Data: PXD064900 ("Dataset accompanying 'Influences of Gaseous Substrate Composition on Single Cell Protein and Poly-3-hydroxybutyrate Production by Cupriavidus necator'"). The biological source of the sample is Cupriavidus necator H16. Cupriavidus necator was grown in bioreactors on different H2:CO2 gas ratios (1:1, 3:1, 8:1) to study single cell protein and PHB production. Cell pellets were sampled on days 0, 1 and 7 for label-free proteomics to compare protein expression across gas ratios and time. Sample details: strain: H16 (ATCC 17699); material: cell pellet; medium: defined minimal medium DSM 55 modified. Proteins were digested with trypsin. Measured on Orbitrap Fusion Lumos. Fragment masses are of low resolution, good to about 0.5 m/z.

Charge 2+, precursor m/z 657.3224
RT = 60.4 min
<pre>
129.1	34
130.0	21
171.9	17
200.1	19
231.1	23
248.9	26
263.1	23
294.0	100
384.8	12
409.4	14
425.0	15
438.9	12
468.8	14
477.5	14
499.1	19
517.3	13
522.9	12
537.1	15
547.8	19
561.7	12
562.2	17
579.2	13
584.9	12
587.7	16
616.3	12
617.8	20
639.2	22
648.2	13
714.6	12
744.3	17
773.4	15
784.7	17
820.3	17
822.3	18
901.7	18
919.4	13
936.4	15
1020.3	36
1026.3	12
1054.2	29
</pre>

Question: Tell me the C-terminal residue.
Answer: Lysine, K.

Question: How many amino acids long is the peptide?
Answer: 11 amino acid residues.

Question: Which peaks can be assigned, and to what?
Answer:
129.1	y1-H2O
248.9	a2
294.0	y2
468.8	y8^2
562.2	y5-NH3
579.2	y5
648.2	prec-H2O^2
822.3	y7
919.4	y8-NH3
936.4	y8
1020.3	b9

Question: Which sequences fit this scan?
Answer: EFTNDKAVDFK
Probability: 0.99

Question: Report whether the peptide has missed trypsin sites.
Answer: The number of missed sites is 1: after K6.